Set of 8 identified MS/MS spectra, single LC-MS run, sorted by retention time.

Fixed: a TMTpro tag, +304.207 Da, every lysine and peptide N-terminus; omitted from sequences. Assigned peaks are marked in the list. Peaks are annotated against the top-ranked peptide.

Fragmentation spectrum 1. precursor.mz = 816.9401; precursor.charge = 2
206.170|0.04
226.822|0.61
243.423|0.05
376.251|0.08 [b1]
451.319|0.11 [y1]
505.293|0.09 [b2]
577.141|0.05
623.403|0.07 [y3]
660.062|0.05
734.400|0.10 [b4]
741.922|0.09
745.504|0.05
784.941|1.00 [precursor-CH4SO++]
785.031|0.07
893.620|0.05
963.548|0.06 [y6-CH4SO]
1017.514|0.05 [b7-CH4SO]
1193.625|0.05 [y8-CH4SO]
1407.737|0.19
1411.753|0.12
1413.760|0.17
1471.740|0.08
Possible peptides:
* AETQM[+15.9949]EATK (good)
Molecular formula: C56[13C]14H119N13[15N]4O24S
Observed mass: 1631.866 Da
Stretches of unproven order: T3-Q4, M5-E6, A7-T8

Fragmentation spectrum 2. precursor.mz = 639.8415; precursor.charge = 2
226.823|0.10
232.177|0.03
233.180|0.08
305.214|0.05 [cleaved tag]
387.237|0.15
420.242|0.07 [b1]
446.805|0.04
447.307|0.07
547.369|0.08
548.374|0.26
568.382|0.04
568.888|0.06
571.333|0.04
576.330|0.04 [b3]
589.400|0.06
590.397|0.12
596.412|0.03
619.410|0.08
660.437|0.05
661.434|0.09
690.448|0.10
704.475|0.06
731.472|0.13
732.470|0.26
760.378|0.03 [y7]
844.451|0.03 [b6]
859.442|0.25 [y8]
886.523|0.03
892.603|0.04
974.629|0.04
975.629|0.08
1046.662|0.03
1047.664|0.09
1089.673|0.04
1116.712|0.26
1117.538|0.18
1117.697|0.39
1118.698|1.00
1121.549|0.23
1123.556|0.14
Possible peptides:
* DVGPNGPYR (good)
Molecular formula: C50[13C]7H88N14[15N]2O17
Observed mass: 1277.668 Da
Stretches of unproven order: P4-G6, P7-R9

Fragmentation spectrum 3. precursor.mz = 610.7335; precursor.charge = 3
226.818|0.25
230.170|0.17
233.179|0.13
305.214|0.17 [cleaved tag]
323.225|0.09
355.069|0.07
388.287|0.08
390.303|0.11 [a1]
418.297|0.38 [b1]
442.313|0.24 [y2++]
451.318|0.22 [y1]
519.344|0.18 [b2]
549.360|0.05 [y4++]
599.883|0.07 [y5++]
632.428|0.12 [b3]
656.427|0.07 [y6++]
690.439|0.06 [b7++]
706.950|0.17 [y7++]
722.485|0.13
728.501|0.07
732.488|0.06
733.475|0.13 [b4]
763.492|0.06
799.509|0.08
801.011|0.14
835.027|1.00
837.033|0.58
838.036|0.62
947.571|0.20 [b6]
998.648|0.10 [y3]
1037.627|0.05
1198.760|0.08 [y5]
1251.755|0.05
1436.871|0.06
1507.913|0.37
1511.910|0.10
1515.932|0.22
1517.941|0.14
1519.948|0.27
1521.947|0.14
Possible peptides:
* LTITVDKK (firm)
Molecular formula: C65[13C]21H151N13[15N]6O22
Observed mass: 1829.179 Da
Stretches of unproven order: none

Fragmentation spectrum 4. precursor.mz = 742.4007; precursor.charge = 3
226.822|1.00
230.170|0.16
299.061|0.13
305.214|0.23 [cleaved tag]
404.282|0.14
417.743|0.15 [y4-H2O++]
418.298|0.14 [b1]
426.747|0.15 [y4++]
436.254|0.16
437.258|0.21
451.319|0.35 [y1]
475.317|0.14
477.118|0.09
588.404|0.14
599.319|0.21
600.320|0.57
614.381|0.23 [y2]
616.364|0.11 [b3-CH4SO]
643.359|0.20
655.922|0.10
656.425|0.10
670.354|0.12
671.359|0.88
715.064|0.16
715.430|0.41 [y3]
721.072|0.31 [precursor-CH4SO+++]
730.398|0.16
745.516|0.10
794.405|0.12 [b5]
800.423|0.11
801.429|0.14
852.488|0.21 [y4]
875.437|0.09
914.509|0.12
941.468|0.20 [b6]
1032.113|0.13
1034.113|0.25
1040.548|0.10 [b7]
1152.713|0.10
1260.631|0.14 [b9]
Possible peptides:
* LM[+15.9949]DGGFVYGIHTYK (firm)
Molecular formula: C91[13C]14H159N19[15N]4O27S
Observed mass: 2224.180 Da
Stretches of unproven order: M2-G5, Y8-G9

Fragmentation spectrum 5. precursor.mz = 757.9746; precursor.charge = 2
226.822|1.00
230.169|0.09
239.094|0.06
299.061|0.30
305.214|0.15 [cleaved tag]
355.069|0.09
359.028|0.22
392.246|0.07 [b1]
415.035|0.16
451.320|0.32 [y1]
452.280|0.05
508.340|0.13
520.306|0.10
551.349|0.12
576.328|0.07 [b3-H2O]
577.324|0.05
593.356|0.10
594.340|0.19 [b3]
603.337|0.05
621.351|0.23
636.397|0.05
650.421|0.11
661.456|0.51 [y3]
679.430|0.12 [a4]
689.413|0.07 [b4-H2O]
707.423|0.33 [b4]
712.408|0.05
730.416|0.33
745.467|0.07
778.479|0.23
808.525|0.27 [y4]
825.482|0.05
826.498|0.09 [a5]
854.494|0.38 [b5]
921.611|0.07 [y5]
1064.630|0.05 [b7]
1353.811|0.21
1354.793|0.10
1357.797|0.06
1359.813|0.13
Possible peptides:
* STTIFPIK (firm)
Molecular formula: C59[13C]14H121N11[15N]4O18
Observed mass: 1513.935 Da
Stretches of unproven order: P6-I7

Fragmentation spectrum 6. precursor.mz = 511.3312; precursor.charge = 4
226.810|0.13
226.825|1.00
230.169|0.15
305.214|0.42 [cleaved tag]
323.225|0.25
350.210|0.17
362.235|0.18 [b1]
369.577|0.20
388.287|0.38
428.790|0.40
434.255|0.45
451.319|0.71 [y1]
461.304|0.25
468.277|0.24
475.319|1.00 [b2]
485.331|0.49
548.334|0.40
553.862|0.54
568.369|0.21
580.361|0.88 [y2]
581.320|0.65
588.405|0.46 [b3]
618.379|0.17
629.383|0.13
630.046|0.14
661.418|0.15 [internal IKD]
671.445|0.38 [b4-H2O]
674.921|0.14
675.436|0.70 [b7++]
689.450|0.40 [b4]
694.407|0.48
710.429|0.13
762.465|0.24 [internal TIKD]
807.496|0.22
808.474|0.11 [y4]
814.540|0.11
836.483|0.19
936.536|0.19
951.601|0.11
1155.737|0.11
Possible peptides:
* GLITIKDIEK (firm)
Molecular formula: C75[13C]21H167N15[15N]6O25
Observed mass: 2041.296 Da
Stretches of unproven order: I5-K6

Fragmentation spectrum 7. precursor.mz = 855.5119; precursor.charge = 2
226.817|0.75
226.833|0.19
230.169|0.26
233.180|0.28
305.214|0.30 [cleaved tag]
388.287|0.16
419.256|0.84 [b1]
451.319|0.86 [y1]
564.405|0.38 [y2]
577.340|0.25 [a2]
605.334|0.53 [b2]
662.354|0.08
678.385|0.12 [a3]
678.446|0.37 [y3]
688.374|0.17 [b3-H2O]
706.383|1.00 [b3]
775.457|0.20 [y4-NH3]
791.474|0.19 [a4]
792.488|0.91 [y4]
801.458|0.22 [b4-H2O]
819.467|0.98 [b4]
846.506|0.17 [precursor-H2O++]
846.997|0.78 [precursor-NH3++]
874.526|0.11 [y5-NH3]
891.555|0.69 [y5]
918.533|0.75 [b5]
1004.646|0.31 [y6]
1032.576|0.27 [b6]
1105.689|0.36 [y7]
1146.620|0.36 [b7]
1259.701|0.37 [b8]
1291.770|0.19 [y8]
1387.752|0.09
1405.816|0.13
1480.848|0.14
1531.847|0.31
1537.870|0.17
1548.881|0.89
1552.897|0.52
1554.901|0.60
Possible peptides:
* NWTIVNNLK (firm)
Molecular formula: C66[13C]14H130N16[15N]4O20
Observed mass: 1709.009 Da
Stretches of unproven order: none

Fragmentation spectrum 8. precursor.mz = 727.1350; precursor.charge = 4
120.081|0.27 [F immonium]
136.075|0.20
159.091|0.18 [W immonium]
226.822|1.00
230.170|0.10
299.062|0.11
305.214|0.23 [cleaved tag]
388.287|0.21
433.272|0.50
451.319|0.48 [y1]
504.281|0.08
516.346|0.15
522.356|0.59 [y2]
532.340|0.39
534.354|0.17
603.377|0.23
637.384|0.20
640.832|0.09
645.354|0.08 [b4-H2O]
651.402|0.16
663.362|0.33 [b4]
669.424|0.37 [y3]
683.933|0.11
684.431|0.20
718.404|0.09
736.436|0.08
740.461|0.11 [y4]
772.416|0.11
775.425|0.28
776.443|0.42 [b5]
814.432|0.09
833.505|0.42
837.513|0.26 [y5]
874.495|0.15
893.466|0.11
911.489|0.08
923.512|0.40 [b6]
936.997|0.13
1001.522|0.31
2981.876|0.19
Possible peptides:
* EAGTIFWNGPMGIFENPAFAK (good)
Molecular formula: C124[13C]14H203N27[15N]4O35S
Observed mass: 2904.511 Da
Stretches of unproven order: E1-T4, W7-N16

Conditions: The sample under study is from Bdellovibrio bacteriovorus HD100. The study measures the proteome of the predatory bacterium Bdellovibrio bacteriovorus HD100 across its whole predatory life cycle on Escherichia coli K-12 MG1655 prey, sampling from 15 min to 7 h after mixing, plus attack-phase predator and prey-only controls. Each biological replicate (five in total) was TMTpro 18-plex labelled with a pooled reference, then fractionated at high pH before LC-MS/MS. Experimental condition: strain: HD100 and K-12 MG1655; material: cell pellet; genotype: wild type; medium: Ca/HEPES buffer. For digestion, trypsin was used. Measurements were performed with Orbitrap Fusion Lumos as the instrument.